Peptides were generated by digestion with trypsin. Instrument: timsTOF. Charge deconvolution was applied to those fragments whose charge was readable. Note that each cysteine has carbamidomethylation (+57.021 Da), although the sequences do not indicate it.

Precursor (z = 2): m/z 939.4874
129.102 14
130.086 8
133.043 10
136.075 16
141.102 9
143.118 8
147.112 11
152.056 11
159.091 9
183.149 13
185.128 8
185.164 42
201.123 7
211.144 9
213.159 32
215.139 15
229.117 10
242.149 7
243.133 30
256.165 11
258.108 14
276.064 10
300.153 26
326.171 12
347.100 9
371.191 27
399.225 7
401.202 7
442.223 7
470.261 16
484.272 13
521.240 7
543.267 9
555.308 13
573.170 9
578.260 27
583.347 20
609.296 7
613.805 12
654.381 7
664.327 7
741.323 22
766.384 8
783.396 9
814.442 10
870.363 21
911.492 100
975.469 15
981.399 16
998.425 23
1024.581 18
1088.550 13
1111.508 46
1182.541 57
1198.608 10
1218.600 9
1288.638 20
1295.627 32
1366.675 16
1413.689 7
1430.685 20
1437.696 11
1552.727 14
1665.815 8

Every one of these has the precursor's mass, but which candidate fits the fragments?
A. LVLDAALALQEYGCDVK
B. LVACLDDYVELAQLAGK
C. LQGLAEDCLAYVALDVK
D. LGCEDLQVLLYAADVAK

A, that is, LVLDAALALQEYGCDVK. Ion types: b and y; matched: 15 for A, 3 for B, 2 for C and 1 for D.

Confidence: very strong
Fragment ions:
ion	m/z
y1-H2O	129.10
y1-NH3	130.09
immonium C(cam)	133.04
immonium Y	136.08
y1	147.11
internal AL	185.13
a2	185.16
internal LD-CO	201.12
b2	213.16
internal LD	229.12
internal LQ	242.15
internal AAL	256.17
internal QE	258.11
internal CD	276.06
internal LDA	300.15
internal LQE	371.19
internal VLDA	399.23
y4	521.24
y5	578.26
b6	583.35
y6	741.32
y7	870.36
y8-NH3	981.40
y8	998.43
y9	1111.51
y10	1182.54
y11	1295.63
y12	1366.68
y13	1437.70
y14	1552.73
y15	1665.82